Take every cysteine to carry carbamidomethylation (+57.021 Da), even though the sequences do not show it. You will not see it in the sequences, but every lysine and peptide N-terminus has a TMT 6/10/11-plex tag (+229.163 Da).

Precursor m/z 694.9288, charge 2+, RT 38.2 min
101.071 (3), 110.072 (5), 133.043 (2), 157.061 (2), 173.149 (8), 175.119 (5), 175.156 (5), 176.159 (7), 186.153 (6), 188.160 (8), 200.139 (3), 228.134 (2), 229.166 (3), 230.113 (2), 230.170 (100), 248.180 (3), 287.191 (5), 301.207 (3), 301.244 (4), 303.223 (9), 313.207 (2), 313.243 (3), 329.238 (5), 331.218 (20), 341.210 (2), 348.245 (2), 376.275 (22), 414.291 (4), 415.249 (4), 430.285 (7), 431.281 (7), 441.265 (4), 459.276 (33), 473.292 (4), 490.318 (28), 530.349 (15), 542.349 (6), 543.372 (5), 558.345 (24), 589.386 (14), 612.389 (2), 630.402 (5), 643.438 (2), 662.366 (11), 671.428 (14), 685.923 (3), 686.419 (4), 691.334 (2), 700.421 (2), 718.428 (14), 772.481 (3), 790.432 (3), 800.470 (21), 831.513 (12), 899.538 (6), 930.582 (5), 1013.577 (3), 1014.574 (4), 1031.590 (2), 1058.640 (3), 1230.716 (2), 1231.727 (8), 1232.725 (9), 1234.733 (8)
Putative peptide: TQVIEVNK
Match confidence: firm
Mods: only the fixed ones | Monoisotopic mass: 1387.8441 Da | Mass error: -0.7 ppm | Explained intensity: 70% | Bonds covered: 7 of 7 | Source protein: Collagen alpha-3(VI) chain (COL6A3, P12111) | Position in protein: 436-443 | Organism: Homo sapiens | Cleavage: one end was not made by the enzyme
Ion assignments:
imm. Q	101.07
int(QV-CO)	200.14
int(QV)	228.13
tag ion	230.17
a1+	303.22
b1+	331.22
y1+	376.28
a2+	431.28
b2-H2O+	441.27
b2+	459.28
y2-NH3+	473.29
y2+	490.32
a3+	530.35
b3+	558.35
y3+	589.39
a4+	643.44
b4+	671.43
p-H2O++	685.92
p-NH3++	686.42
y4-H2O+	700.42
y4+	718.43
a5+	772.48
b5+	800.47
y5+	831.51
b6+	899.54
y6+	930.58
b7+	1013.58
y7+	1058.64

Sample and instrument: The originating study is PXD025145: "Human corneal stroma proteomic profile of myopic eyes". The sample was obtained from Homo sapiens. Experimental condition: run type: fraction series; material: corneal stroma tissue (surgical lenticule); clinical group: myopia; tmt channels: low myopia (3 pools) and high myopia (3 pools); fraction: fraction 8. For digestion, trypsin was used. Instrument: Q Exactive, HCD.